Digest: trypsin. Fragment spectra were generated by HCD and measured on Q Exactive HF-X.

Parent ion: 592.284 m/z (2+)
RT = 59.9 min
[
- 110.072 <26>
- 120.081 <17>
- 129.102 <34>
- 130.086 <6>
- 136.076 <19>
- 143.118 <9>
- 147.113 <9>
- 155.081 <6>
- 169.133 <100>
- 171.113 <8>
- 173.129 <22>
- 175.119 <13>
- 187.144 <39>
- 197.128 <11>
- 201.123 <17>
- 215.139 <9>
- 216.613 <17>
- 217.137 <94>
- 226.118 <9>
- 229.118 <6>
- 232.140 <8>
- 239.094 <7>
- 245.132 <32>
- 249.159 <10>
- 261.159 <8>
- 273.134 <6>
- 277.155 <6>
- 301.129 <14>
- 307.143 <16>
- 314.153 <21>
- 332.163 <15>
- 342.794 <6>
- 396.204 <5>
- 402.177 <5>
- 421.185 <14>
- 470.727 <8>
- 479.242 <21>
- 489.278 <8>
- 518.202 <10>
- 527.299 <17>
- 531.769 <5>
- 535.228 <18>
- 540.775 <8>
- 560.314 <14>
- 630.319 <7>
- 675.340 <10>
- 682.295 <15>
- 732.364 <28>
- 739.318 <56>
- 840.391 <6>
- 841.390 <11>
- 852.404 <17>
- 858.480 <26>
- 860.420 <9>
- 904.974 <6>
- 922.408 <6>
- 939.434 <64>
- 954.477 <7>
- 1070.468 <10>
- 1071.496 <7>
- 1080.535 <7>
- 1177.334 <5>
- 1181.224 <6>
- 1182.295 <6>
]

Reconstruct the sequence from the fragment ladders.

For the precursor at m/z 592.284 in charge state 2+, the neutral mass is 1182.553 Da.

y ladder, starting at 19.018 for water plus a proton, read from the C-terminus:
y1 147.113: +128.095 = K
y2 307.143: +160.030 = C(+57.02)
y3 421.185: +114.042 = N
y4 535.228: +114.043 = N
y5 682.295: +147.067 = F
y6 739.318: +57.023 = G
y7 852.404: +113.086 = L/I
y8 939.434: +87.030 = S
y9 1070.468: +131.034 = M
From the last y ion up to MH+: 113.09 = L/I

Starting from a proton (1.007), the b series reads from the N-terminus:
b2 245.132: +244.125 = a gap that fits F + P, or L/I + M (order open)
b3 332.163: +87.031 = S

Sequence matched: IMSIGFNNC[Carbamidomethyl]K (theoretical mass 1182.553 Da). The masses do not tell L from I, so that choice is not read from the ladders.

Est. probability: 0.99
Interpreted peaks: immonium F 120.081, y1-H2O 129.102, y1-NH3 130.086, y1 147.113, a2 217.137, b2 245.132, y2 307.143, b3-H2O 314.153, b3 332.163, y3 421.185, y4-NH3 518.202, y4 535.228, y5 682.295, y6 739.318, y7 852.404, y8-NH3 922.408, y8 939.434, y9 1070.468